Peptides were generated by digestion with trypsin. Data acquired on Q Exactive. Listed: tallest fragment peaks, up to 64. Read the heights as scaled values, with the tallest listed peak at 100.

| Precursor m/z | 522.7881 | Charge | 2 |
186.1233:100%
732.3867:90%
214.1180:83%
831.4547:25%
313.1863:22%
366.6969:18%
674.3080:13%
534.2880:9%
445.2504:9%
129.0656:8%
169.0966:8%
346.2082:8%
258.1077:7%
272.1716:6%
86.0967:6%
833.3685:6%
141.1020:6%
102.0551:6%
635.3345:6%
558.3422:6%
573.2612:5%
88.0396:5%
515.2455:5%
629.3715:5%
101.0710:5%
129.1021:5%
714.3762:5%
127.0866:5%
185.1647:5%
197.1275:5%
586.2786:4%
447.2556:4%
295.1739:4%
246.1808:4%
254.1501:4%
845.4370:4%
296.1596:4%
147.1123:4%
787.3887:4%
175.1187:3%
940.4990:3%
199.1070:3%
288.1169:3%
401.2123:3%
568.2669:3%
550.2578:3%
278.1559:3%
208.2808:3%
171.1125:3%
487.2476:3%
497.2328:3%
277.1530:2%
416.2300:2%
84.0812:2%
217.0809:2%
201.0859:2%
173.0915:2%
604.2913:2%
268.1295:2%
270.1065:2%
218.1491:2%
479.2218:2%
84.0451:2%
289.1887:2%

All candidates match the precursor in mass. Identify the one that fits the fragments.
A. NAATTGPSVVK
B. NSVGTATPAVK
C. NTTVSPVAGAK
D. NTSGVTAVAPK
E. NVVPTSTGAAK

Option E. Count of matched b and y ions: 2 for A, 2 for B, 4 for C, 1 for D and 13 for E.

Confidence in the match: confident
Fragment assignments: 147.11 is y1 | 218.15 is y2 | 289.19 is y3 | 346.21 is y4 | 447.26 is y5 | 534.29 is y6 | 635.33 is y7 | 732.39 is y8 | 366.70 is y8^2+ | 831.45 is y9 | 416.23 is y9^2+ | 214.12 is b2 | 313.19 is b3 | 129.10 is y1-H2O | 714.38 is y8-H2O | 295.17 is b3-H2O | 296.16 is b3-NH3 | 186.12 is a2 | 101.07 is internal-GA-CO | 129.07 is internal-GA | 171.11 is internal-PT-CO | 197.13 is internal-VP | 199.11 is internal-PT | 515.25 is internal-PTSTGA | 84.08 is imm K-NH3